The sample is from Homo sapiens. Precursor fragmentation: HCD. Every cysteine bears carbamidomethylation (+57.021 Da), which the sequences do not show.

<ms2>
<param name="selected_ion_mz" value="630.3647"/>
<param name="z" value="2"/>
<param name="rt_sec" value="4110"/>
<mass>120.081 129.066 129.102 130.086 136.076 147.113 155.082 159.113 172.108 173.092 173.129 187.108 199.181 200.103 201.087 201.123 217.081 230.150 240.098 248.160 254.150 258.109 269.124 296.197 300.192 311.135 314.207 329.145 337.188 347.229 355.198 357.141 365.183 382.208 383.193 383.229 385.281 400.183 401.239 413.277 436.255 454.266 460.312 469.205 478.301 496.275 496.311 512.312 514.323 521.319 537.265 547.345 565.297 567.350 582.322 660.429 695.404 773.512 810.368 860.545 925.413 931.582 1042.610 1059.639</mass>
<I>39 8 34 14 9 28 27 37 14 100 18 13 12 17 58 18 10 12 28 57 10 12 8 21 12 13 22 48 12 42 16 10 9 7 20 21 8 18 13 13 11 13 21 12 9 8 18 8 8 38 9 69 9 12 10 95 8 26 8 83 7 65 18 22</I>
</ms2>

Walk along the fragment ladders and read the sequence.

The precursor, m/z 630.3647 with charge state 2+, has neutral mass 1258.715 Da.

y series, read from the C-terminus, starting from water plus a proton (19.018):
y1 147.113: +128.095 = K
y2 248.160: +101.047 = T
y3 347.229: +99.069 = V
y4 460.312: +113.083 = L/I
y5 547.345: +87.033 = S
y6 660.429: +113.084 = L/I
y7 773.512: +113.083 = L/I
y8 860.545: +87.033 = S
y9 931.582: +71.037 = A
y10 1059.639: +128.057 = Q
Final y -> MH+: 200.08 = a gap that could be A + E

We read the b series from the N-terminus, starting from a proton (1.007):
b2 201.087: +200.080 = a gap that could be A + E
b3 329.145: +128.058 = Q
b4 400.183: +71.038 = A

Reading, N- to C-terminus: (200.080 Da)QASLLSLVTK (unresolved stretches are given as masses). L = Leu or Ile.

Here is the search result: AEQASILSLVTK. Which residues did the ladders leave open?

Gap 200.080 -> AE (200.080)
The peptide's calculated mass is 1258.713 Da.

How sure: confident, 99%
Fragment annotation:
- 129.10: y1-H2O
- 130.09: y1-NH3
- 147.11: y1
- 172.11: int. QA-CO
- 173.09: a2
- 173.13: int. SI-CO
- 200.10: int. QA
- 201.09: b2
- 201.12: int. SI
- 230.15: y2-H2O
- 240.10: int. EQ-H2O
- 248.16: y2
- 258.11: int. EQ
- 296.20: int. SIL-H2O
- 300.19: int. SLV
- 311.14: b3-H2O
- 314.21: int. SIL
- 329.15: b3
- 347.23: y3
- 400.18: b4
- 401.24: int. SILS
- 413.28: int. LSLV
- 460.31: y4
- 469.21: b5-H2O
- 521.32: y10-H2O^2+
- 547.35: y5
- 660.43: y6
- 773.51: y7
- 860.55: y8
- 931.58: y9
- 1042.61: y10-NH3
- 1059.64: y10